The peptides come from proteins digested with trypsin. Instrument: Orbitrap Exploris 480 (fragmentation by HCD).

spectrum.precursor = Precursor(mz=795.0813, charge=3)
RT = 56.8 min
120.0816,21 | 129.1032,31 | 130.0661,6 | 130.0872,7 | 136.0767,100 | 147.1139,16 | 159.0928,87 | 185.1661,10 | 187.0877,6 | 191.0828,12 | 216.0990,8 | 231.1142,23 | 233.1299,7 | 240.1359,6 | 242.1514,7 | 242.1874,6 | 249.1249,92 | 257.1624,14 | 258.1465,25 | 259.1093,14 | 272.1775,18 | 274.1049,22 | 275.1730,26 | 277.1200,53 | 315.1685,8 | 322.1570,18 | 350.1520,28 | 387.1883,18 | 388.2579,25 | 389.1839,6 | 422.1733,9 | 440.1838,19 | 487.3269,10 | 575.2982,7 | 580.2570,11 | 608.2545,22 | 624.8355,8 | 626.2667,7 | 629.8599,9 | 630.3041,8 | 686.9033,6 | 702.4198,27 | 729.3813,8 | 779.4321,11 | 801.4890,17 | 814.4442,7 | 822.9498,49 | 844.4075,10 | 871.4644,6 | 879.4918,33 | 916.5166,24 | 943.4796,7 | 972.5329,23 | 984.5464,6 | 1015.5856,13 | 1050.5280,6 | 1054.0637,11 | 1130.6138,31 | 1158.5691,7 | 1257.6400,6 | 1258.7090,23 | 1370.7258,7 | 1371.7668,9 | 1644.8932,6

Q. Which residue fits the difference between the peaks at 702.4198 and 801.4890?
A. Difference 99.0692, in line with valine (V) (residue mass 99.0684).

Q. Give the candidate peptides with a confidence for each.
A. {"EFYWISGEIKDVDVSQVIQK": "99%"}

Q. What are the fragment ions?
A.
- 147.1139: y1
- 275.1730: y2
- 388.2579: y3
- 487.3269: y4
- 702.4198: y6
- 801.4890: y7
- 916.5166: y8
- 1015.5856: y9
- 1130.6138: y10
- 1258.7090: y11
- 629.8599: y11++
- 779.4321: y14++
- 1644.8932: y15
- 822.9498: y15++
- 879.4918: y16++
- 972.5329: y17++
- 1054.0637: y18++
- 277.1200: b2
- 440.1838: b3
- 626.2667: b4
- 129.1032: y1-H2O
- 130.0872: y1-NH3
- 257.1624: y2-H2O
- 258.1465: y2-NH3
- 814.4442: y15-NH3++
- 259.1093: b2-H2O
- 422.1733: b3-H2O
- 608.2545: b4-H2O
- 249.1249: a2
- 216.0990: int. SQ
- 242.1514: int. IQ
- 242.1874: int. IK
- 274.1049: int. SGE
- 315.1685: int. VSQ
- 322.1570: int. YW-CO
- 350.1520: int. YW
- 387.1883: int. ISGE
- 120.0816: F immonium
- 136.0767: Y immonium
- 159.0928: W immonium

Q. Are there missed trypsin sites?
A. Total missed: 1 (after K10).

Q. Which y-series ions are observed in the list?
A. y1, y2, y3, y4, y6, y7, y8, y9, y10, y11, y14, y15, y16, y17 and y18.

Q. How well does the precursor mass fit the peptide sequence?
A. The computed m/z is 795.0775; the error is therefore +4.8 ppm.

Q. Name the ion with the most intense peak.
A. The peak at m/z 136.0767 is the ion Y immonium, which here means the immonium ion of tyrosine.